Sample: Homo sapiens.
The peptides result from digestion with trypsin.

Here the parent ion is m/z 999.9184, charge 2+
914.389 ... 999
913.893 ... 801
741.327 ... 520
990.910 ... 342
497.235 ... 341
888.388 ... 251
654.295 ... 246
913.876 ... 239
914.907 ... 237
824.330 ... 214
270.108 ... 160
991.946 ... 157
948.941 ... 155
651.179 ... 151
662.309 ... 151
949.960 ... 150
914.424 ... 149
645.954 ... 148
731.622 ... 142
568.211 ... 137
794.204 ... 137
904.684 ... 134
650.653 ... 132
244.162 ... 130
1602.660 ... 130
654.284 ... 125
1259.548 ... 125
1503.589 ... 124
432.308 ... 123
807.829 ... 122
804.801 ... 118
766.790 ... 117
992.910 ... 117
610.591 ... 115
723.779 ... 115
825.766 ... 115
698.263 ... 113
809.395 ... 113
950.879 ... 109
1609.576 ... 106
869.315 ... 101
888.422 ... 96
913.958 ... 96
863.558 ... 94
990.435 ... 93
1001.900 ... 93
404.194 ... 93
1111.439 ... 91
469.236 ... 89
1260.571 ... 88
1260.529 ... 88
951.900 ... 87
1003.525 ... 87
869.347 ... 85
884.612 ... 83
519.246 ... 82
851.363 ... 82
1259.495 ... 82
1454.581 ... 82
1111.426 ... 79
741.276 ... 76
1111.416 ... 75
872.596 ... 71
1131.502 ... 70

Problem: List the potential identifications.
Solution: GDPQVY[+79.9663]EELFSYSC[+57.0215]PK - 0.99

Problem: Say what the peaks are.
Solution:
y2	244.162
b3	270.108
y3	404.194
a5	469.236
b5	497.235
internal EELF	519.246
internal PQVY[+79.9663]	568.211
y5	654.295
y6	741.327
b7	869.315
y7	888.388
y14²⁺	913.893
y14²⁺+i	914.389
p-H2O²⁺	990.910
b9	1111.439
y10	1259.548

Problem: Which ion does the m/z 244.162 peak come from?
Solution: That's y2 at m/z 244.162, in other words the last 2 residues (PK), charge 1+.

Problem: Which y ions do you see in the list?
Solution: y2, y3, y5, y6, y7, y10 and y14.

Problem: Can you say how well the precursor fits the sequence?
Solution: The error is +5.2 ppm relative to the theoretical m/z of 999.9132.

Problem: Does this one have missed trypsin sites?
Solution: None were missed.